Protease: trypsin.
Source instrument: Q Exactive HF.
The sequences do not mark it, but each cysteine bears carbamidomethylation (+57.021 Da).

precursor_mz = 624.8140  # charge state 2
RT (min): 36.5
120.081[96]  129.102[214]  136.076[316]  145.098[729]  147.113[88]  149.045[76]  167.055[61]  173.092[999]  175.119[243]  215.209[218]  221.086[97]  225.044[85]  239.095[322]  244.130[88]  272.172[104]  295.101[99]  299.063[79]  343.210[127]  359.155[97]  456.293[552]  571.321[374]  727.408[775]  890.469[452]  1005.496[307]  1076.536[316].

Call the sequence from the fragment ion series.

Precursor record: m/z 624.8140 | charge 2+ | neutral mass 1247.613 Da.

Take water plus a proton (19.018) as the start and read the y series from the C-terminus:
y1 175.119: +156.101 = R
y2 272.172: +97.053 = P
y3 343.210: +71.038 = A
y4 456.293: +113.083 = L/I
y5 571.321: +115.028 = D
y? 727.408: +156.087 = a gap, perhaps R, or G + V
y? 890.469: +163.061 = Y
y? 1005.496: +115.027 = D
y? 1076.536: +71.040 = A
The last y ion falls 172.08 short of MH+, which corresponds to a gap, perhaps A + T

Reading the b ions from the N-terminus, with a proton (1.007) as the start:
b2 173.092: +172.085 = a gap, perhaps A + T
b3 244.130: +71.038 = A
b4 359.155: +115.025 = D

Putting the steps together: [gap 172.085]ADY[gap 156.087]DLAPR. This is not a full sequence. L is written for L/I.

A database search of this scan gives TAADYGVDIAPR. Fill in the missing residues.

TA accounts for the 172.085 gap (calc. 172.085).
GV accounts for the 156.087 gap (calc. 156.090).
Its calculated mass is 1247.615 Da, and the precursor gives 1247.613.

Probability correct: 0.99
Annotated peaks:
173.09: b(2)
727.41: y(7)
145.10: a(2)
456.29: y(4)
890.47: y(8)
571.32: y(5)
1076.54: y(10)
136.08: imm Y
1005.50: y(9)
175.12: y(1)
343.21: y(3)
272.17: y(2)
359.16: b(4)
244.13: b(3)